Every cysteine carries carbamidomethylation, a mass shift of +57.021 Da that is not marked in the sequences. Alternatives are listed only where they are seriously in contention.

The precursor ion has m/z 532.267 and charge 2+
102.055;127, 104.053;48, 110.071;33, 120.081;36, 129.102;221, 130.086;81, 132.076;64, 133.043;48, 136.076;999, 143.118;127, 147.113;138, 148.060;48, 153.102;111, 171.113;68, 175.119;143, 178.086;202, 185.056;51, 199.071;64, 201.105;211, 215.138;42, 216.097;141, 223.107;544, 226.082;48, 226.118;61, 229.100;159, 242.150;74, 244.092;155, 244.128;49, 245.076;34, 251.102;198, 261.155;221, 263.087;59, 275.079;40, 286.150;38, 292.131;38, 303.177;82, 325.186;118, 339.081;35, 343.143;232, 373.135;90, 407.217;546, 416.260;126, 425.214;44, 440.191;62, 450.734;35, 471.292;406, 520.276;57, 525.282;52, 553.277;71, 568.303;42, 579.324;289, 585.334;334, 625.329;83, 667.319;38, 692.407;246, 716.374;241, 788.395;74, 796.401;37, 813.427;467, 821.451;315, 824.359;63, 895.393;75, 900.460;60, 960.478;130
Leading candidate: YSPMNPINK
Probability correct: 99%
Modifications: none | Calculated mass: 1062.5168 Da | Intensity explained: 60% | Bonds covered: 7 of 8 | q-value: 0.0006
Explained peaks:
102.055;127 "unknown", 104.053;48 "Imm-M", 110.071;33 "unknown", 120.081;36 "unknown", 129.102;221 "y1-18", 130.086;81 "y1-17", 132.076;64 "unknown", 133.043;48 "unknown", 136.076;999 "Imm-Y", 143.118;127 "unknown", 147.113;138 "y1", 148.060;48 "unknown", 153.102;111 "unknown", 171.113;68 "unknown", 175.119;143 "unknown", 178.086;202 "unknown", 185.056;51 "unknown", 199.071;64 "unknown", 201.105;211 "int PM-28", 215.138;42 "unknown", 216.097;141 "unknown", 223.107;544 "a2", 226.082;48 "unknown", 226.118;61 "unknown", 229.100;159 "int PM", 242.150;74 "unknown", 244.092;155 "unknown", 244.128;49 "y2-17", 245.076;34 "unknown", 251.102;198 "b2", 261.155;221 "y2", 263.087;59 "unknown", 275.079;40 "unknown", 286.150;38 "unknown", 292.131;38 "unknown", 303.177;82 "unknown", 325.186;118 "int NPI", 339.081;35 "unknown", 343.143;232 "int PMN", 373.135;90 "unknown", 407.217;546 "y7(2+)", 416.260;126 "unknown", 425.214;44 "unknown", 440.191;62 "unknown", 450.734;35 "y8(2+)", 471.292;406 "y4", 520.276;57 "unknown", 525.282;52 "unknown", 553.277;71 "int PMNPI", 568.303;42 "y5-17", 579.324;289 "unknown", 585.334;334 "y5", 625.329;83 "unknown", 667.319;38 "int PMNPIN", 692.407;246 "unknown", 716.374;241 "y6", 788.395;74 "unknown", 796.401;37 "y7-17", 813.427;467 "y7", 821.451;315 "unknown", 824.359;63 "unknown", 895.393;75 "unknown", 900.460;60 "y8", 960.478;130 "unknown"
Looks chimeric with: NEELYIQR (2+, m/z 532.77): y1 at 175.119, b2 at 244.092, y2 at 303.177, b3 at 373.135, y3 at 416.260, y4 at 579.324, y5 at 692.407, y6 at 821.451

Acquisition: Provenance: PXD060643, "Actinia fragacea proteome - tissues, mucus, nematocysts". This one is from Actinia fragacea. Conditions of this sample: extract: SDT buffer protein extract, trypsin digest. Protease: trypsin. MS instrument: Q Exactive HF.